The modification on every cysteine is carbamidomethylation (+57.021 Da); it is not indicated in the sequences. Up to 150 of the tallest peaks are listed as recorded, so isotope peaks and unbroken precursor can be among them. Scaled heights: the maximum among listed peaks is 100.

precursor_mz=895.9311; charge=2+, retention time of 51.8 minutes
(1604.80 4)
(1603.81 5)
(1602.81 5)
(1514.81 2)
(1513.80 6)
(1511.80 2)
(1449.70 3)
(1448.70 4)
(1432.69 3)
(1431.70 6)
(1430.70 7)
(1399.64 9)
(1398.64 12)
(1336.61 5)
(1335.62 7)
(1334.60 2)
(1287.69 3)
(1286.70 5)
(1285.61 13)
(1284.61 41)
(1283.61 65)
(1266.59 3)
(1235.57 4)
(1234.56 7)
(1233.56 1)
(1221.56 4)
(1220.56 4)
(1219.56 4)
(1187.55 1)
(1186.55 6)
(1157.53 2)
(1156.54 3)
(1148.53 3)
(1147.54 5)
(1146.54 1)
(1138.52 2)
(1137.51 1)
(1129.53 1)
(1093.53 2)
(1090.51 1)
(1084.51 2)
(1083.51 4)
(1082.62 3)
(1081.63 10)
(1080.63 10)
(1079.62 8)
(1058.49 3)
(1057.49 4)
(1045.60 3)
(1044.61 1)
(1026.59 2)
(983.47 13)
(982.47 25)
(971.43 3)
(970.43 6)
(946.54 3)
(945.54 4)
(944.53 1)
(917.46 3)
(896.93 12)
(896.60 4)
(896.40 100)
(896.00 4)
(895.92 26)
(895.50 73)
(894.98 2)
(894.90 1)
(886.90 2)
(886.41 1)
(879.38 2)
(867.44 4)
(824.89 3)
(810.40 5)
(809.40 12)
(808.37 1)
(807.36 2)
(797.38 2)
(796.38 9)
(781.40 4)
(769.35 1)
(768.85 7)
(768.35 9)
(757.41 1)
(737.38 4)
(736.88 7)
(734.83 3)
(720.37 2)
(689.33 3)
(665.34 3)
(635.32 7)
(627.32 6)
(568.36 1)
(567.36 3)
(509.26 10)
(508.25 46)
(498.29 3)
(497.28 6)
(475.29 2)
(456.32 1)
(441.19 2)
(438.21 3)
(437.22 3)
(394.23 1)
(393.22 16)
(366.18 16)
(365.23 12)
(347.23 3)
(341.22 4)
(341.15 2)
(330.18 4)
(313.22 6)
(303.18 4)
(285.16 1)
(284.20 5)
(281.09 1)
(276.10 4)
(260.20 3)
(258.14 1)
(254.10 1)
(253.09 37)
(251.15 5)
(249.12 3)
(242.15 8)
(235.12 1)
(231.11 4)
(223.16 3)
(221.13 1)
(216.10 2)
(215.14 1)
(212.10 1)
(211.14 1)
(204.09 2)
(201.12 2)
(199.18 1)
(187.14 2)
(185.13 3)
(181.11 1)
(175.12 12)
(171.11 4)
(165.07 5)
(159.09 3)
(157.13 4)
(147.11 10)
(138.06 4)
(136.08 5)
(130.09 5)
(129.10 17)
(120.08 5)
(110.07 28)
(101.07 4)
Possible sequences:
#1 AALHDPGFPSYCQSLK (0.99)
Mods: only the fixed ones
Chemical formula: C80H119N21O24S
Precursor error: +1.1 ppm
Backbone bonds with an ion: 12 of 15
Species: Homo sapiens
Observed mass: 1789.848 Da
Order not fixed by the main ion series: P9-Y11
Assigned peaks: 147.11 y1, 260.20 y2, 347.23 y3, 475.29 y4, 635.32 y5, 982.47 y8, 1129.53 y9, 1186.55 y10, 1283.61 y11, 1398.64 y12, 768.35 y13^2, 824.89 y14^2, 393.22 b4, 508.25 b5, 809.40 b8, 1156.54 b11, 129.10 y1-H2O, 130.09 y1-NH3, 1266.59 y11-NH3, 1138.52 b11-H2O, 365.23 a4, 781.40 a8, 157.13 int(AL-CO), 185.13 int(AL), 201.12 int(SL), 216.10 int(QS), 223.16 int(LH-CO), 251.15 int(LH), 253.09 int(HD), 366.18 int(LHD), 437.22 int(ALHD), 101.07 immonium Q, 110.07 immonium H, 120.08 immonium F, 136.08 immonium Y, 254.10 int(HD) iso1, 394.23 b4 iso1, 509.26 b5 iso1, 768.85 y13^2 iso1, 769.35 y13^2 iso2, 810.40 b8 iso1, 983.47 y8 iso1, 1157.53 b11 iso1, 1187.55 y10 iso1, 1284.61 y11 iso1, 1285.61 y11 iso2, 1399.64 y12 iso1

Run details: Species: Homo sapiens. The sample: material: bladder tissue; method: LC-MS/MS, Q Exactive HF. Peptides were produced with trypsin as the protease. Peptide fragmentation: HCD.